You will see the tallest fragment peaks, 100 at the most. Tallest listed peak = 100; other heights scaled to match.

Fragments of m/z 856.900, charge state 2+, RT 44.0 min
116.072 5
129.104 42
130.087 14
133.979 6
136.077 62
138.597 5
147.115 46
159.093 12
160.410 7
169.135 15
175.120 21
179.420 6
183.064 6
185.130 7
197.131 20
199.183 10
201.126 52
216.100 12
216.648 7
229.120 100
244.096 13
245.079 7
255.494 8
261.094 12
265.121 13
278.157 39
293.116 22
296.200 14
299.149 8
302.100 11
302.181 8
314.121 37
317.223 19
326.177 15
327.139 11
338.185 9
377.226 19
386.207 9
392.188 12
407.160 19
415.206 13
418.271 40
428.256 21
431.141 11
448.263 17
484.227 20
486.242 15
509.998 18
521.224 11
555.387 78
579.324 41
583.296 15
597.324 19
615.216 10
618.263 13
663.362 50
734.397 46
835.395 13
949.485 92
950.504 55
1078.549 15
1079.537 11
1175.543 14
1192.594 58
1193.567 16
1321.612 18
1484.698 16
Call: VEYENESQASQAVMK, 99%
Modified residues: none
Formula: C71H113N19O28S
Monoisotopic mass: 1711.7723 Da
Explained intensity: 54%
Protein: Spliceosome associated factor 3, U4/U6 recycling protein (SART3, Q15020)
Position in protein: 846-860
Explained peaks:
y1-H2O 129.10
y1-NH3 130.09
immonium Y 136.08
y1 147.12
a2 201.13
int(SQ) 216.10
b2 229.12
int(EN) 244.10
int(EY-CO) 265.12
y2 278.16
int(EY) 293.12
y3 377.23
int(SQAV) 386.21
b3 392.19
int(YEN) 407.16
y4 448.26
b4 521.22
y6 663.36
y7 734.40
y9 949.49
y10 1078.55
y11-NH3 1175.54
y11 1192.59
y12 1321.61
y13 1484.70

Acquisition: This one is from Homo sapiens. Fragmentation used: HCD.